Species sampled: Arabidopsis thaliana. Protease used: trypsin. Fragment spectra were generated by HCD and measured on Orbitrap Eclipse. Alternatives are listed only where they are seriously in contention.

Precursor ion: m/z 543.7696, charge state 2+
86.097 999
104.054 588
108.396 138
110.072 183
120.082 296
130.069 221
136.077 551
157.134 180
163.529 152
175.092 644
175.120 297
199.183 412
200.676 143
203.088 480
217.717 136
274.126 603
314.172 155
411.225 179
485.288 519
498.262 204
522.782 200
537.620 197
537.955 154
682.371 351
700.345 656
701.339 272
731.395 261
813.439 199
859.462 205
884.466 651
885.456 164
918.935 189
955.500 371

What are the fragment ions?
86.097 immonium L/I, 104.054 immonium M, 136.077 immonium Y, 175.092 a2, 203.088 b2, 274.126 b3, 411.225 y3, 498.262 y4, 700.345 y6, 884.466 y8, 955.500 y9

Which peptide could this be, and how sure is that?
1) MAAIMASTYK (99%)

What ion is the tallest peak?
At m/z 86.097: immonium L/I, corresponding to the immonium ion of leucine or isoleucine.

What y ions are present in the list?
y3, y4, y6, y8 and y9.